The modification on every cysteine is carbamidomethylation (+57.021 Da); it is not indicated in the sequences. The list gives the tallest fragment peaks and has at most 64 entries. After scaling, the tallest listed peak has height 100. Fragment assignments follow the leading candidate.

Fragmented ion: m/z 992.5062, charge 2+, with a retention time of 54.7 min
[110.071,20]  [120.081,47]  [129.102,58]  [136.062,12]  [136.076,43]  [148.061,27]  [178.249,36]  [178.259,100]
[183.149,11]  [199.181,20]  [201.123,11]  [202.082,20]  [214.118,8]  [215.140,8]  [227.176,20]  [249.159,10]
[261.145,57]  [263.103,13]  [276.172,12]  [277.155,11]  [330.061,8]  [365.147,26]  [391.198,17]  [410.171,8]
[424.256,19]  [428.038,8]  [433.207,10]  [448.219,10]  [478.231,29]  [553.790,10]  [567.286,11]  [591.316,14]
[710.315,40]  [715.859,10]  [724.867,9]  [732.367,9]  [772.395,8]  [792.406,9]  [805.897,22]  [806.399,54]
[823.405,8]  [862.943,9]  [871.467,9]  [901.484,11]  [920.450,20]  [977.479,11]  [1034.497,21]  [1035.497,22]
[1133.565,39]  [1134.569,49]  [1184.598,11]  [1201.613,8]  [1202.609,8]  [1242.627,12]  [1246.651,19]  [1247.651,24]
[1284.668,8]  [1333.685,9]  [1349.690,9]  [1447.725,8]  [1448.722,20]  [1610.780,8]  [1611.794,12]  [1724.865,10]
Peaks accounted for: 148.06 -> y1 +E | 261.15 -> y2 +L | 263.10 -> b2 +FD | 410.17 -> b3 +F | 710.32 -> b6 +KGD | 920.45 -> b8 +PL | 977.48 -> b9 +G | 1034.50 -> b10 +G | 1133.57 -> b11 +V | 567.29 -> b11^2 | 1246.65 -> b12 +I | 1333.69 -> b13 +S | 1447.73 -> b14 +N | 1610.78 -> b15 +Y | 805.90 -> b15^2 | 715.86 -> b14-NH3^2 | 214.12 -> int GGV | 365.15 -> int SNY | 391.20 -> int DFK | 424.26 -> int PLGGV | 448.22 -> int DFKG | 478.23 -> int ISNY | 120.08 -> F immonium | 136.08 -> Y immonium | 1035.50 -> b10 13C | 1134.57 -> b11 13C | 1247.65 -> b12 13C | 1611.79 -> b15 13C
Top candidate: FDFKGDPLGGVISNYLLE
Chance of being right: 0.99
Elemental formula: C93H138N20O28 | Theoretical neutral mass: 1982.9989 Da | Share of listed intensity explained: 51% | Backbone bonds with an ion: 13 of 17 | Species: Homo sapiens | Neutral mass: 1982.998 Da

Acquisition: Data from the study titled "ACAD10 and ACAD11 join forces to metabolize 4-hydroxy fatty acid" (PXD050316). The sample was obtained from Homo sapiens. Sample conditions: material: cell lysate affinity pull-down; extract: anti-HA pull-down. Proteolysis: Glu-C. Acquisition: HCD on Orbitrap Fusion Lumos.